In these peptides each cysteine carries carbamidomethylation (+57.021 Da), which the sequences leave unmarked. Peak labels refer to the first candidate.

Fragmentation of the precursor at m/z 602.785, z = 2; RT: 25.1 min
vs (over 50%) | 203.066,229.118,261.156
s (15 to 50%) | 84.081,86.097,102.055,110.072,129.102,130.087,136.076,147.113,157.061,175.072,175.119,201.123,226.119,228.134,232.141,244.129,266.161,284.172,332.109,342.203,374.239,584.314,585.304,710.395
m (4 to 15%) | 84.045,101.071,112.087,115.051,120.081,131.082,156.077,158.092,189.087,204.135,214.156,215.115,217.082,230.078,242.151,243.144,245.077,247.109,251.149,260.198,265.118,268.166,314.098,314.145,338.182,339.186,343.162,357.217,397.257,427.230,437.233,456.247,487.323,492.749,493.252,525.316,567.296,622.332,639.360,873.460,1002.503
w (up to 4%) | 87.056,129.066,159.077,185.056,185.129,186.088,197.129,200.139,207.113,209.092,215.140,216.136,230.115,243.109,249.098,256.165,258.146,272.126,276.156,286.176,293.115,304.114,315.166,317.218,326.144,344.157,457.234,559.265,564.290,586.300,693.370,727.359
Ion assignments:
84.045,E-H2O immonium
84.081,K-NH3 immonium
86.097,L/I immonium
87.056,N immonium
101.071,Q immonium
102.055,E immonium
110.072,H immonium
129.102,y1-H2O
130.087,y1-NH3
136.076,Y immonium
147.113,y1
175.072,a2
185.056,b2-H2O
203.066,b2
266.161,y2-H2O
284.172,y2
304.114,a3
314.098,b3-H2O
314.145,internal ANQ
332.109,b3
397.257,y3
427.230,internal ANQL
437.233,y7++
492.749,y8-H2O++
493.252,internal NQLH
525.316,y4
559.265,y9++
622.332,y5-NH3
639.360,y5
693.370,y6-NH3
710.395,y6
873.460,y7
1002.503,y8
Proposed peptide: SDEYANQLHK (99%)
Molecular formula: C51H77N15O19 | Precursor neutral mass: 1203.555 Da

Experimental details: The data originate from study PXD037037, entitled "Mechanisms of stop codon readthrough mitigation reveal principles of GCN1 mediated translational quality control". The study's record names Caenorhabditis elegans and Homo sapiens. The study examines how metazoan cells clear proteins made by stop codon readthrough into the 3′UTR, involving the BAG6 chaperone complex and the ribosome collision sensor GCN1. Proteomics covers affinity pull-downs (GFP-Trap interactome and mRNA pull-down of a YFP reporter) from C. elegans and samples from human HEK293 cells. Cleaved with trypsin. Instrument: Q Exactive HF, HCD.